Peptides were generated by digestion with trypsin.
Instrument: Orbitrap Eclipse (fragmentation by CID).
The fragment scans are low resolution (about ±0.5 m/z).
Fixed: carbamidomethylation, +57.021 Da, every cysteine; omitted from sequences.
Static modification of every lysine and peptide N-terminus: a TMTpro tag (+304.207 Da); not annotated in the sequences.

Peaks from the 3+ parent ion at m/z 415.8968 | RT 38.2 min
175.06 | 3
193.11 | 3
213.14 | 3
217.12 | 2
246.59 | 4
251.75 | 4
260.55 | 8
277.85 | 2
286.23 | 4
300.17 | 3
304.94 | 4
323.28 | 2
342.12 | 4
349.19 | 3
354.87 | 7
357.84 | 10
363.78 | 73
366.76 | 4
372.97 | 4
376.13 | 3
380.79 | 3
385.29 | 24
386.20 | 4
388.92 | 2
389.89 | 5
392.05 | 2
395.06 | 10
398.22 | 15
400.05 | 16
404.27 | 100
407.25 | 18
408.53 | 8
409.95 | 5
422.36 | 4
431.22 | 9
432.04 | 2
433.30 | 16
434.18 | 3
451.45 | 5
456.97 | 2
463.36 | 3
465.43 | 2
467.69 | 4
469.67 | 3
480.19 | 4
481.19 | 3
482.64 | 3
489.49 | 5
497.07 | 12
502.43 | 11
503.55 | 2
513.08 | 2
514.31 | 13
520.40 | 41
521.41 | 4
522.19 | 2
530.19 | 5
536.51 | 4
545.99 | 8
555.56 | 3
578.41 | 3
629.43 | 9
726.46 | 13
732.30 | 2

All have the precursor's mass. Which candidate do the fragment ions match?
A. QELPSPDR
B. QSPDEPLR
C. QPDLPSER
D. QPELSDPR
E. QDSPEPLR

The answer is B, QSPDEPLR. Matched ions (b and y): 4 for A, 11 for B, 4 for C, 4 for D and 7 for E.

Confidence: 99%
Peak annotations:
* 357.84 = b4-H2O^2
* 363.78 = y6^2
* 385.29 = y3
* 386.20 = y3 M+1
* 398.22 = y7-H2O^2
* 407.25 = y7^2
* 431.22 = b5^2
* 433.30 = b1
* 434.18 = b1 M+1
* 502.43 = b2-H2O
* 503.55 = b2-H2O M+1
* 514.31 = y4
* 520.40 = b2
* 521.41 = b2 M+1
* 629.43 = y5
* 726.46 = y6